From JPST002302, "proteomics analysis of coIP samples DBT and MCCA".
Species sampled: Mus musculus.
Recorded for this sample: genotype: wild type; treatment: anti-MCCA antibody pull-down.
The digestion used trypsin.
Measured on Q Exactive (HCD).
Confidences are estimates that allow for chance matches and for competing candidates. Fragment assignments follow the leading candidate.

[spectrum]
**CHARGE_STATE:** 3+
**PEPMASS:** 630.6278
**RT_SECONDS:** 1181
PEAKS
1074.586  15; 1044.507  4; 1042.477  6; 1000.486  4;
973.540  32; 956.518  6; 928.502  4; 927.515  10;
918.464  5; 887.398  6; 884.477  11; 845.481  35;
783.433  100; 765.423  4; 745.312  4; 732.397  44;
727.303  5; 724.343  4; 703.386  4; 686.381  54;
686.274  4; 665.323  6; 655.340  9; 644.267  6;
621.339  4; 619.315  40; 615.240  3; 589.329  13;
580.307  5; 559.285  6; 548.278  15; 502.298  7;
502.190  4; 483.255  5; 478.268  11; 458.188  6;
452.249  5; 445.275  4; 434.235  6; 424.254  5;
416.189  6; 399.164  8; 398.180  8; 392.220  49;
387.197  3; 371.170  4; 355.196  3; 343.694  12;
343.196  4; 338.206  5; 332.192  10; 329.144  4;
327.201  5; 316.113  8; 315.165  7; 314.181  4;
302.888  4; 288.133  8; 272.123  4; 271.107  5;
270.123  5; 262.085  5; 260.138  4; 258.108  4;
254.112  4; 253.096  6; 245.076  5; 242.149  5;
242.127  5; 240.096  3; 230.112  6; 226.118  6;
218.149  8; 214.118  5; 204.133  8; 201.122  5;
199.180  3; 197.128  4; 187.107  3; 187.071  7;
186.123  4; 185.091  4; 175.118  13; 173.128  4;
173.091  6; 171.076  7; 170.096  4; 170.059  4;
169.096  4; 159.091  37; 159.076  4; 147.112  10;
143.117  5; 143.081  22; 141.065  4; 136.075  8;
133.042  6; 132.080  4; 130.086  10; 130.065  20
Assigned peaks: y1 147.11, y2 204.13, y3 332.19, y4 445.28, y5 502.30, y6 589.33, y7 686.38, y7²⁺ 343.69, y8 783.43, y8²⁺ 392.22, y9 884.48, y10 1044.51, b2 143.08, b3 214.12, b4 329.14, b5 458.19, b6 644.27, b7 745.31, y1-NH3 130.09, y2-NH3 187.11, y3-H2O 314.18, y3-NH3 315.17, y8-H2O 765.42, y9-NH3²⁺ 434.24, b7-H2O 727.30, a3 186.12, AD-CO internal 159.08, PS internal 185.09, AD internal 187.07, LQ internal 242.15, DE internal 245.08, AAD internal 258.11, TC(+57.02) internal 262.09, ADE internal 316.11, PSGL internal 355.20, PPSGL internal 452.25, PSGLQ internal 483.26, ADEW internal 502.19, PPSGLQ internal 580.31, Imm-C(cam) 133.04, Imm-W 159.09
Top candidate: AAADEWTTC(+57.02)TPPSGLQGK [near certain]
Formula: C80H124N22O29S
Calculated mass: 1888.8625 Da
Precursor error: -0.5 ppm
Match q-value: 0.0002
Protein's organism: Mus musculus
Stretches of unproven order: none
Probable second peptide in the scan: WTQLLANSATR/2 at m/z 630.84, with y1 175.12, b2 288.13, b3 416.19, y5 548.28, y6 619.32, y7 732.40, y8 845.48, y9 973.54, y10 1074.59